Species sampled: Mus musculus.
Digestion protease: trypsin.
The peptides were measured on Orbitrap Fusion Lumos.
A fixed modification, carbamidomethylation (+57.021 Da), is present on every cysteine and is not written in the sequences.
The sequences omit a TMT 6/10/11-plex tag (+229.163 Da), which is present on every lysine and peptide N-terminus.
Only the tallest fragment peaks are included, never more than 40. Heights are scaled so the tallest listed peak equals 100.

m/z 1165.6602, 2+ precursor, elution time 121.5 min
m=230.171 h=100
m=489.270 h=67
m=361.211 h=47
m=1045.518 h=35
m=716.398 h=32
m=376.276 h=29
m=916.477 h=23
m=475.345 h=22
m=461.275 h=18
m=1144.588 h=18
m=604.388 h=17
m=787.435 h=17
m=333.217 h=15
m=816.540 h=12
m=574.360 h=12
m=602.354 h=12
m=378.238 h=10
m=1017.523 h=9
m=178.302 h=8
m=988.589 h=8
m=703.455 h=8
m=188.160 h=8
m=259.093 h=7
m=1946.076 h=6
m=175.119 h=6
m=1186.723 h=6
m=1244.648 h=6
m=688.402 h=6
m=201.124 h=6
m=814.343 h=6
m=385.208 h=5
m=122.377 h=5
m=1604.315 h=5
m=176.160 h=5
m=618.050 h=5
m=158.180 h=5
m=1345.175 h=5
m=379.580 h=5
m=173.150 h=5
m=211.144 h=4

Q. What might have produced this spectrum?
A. MQINAEEVVVGDLVEVK
Estimated confidence: near certain, 99%
Other contenders: none in contention

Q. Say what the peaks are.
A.
- 376.276: y1
- 475.345: y2
- 604.388: y3
- 703.455: y4
- 816.540: y5
- 988.589: y7
- 1186.723: y9
- 361.211: b1
- 489.270: b2
- 602.354: b3
- 716.398: b4
- 787.435: b5
- 916.477: b6
- 1045.518: b7
- 1144.588: b8
- 333.217: a1
- 461.275: a2
- 574.360: a3
- 688.402: a4
- 1017.523: a7
- 259.093: internal EE
- 385.208: internal VGDL
- 230.171: cleaved tag

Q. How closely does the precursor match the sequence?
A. +3.8 ppm, based on a calculated m/z of 1165.6557.

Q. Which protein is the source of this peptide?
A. Sodium/potassium-transporting ATPase subunit alpha-2 (Atp1a2, Q6PIE5), residues 176 to 192.

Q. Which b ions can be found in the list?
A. b1, b2, b3, b4, b5, b6, b7 and b8.